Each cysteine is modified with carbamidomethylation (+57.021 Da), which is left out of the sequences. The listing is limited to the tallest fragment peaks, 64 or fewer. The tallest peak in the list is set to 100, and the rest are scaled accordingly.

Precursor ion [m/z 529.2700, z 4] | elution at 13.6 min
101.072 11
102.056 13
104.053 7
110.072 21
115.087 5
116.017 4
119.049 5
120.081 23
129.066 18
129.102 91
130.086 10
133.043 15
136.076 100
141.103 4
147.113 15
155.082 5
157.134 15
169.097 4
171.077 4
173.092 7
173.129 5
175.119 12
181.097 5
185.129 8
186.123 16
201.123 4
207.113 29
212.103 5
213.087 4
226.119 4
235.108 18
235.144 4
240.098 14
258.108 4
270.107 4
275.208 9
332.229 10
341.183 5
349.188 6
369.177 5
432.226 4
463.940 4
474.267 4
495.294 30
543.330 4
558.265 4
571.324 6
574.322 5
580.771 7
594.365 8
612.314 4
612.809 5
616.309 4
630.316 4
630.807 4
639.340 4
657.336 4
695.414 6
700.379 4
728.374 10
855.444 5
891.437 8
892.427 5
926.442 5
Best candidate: AYVKEHYPNGVCTVYGKK selected as M+1 60%; AYVKEHYPN[+0.9840]GVCTVYGKK 30%
From protein: F-actin-capping protein subunit alpha-2 (CAPZA2, P47755); Precursor neutral mass: 2113.051 Da (M+1 peak)
Annotated peaks under the best match: 102.056 immonium E, 110.072 immonium H, 129.102 y1-18, 130.086 y1-17, 133.043 immonium C(cam), 136.076 immonium Y, 147.113 y1, 173.129 internal TV-28, 186.123 internal GK, 201.123 internal TV, 207.113 a2, 212.103 internal PN, 235.108 b2, 275.208 y2, 332.229 y3, 349.188 internal YGK, 495.294 y4, 558.265 internal KEHY, 594.365 y5, 695.414 y6, 700.379 a6, 728.374 b6, 855.444 y7, 891.437 b7

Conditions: The material is from Homo sapiens. Recorded for this sample: material: peripheral blood mononuclear cells; treatment: inflammatory stimulation plus dexamethasone; extract: nuclear proteins; method: Q Exactive LC-MS/MS. Protease: trypsin. Tandem mass spectra were obtained by HCD.